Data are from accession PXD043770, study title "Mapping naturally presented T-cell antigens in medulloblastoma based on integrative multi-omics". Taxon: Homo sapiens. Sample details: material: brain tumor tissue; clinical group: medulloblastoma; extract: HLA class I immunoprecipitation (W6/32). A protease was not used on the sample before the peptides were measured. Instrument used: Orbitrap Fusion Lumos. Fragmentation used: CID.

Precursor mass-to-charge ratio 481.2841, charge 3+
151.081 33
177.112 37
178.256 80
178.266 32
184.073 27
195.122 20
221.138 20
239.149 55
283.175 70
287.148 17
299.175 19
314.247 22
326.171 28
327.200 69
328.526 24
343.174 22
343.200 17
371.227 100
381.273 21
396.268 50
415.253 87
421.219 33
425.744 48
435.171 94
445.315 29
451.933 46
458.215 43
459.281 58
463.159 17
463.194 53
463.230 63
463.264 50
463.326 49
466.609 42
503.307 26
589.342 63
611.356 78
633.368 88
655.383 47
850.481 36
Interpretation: unknown
Neutral mass: 1440.830 Da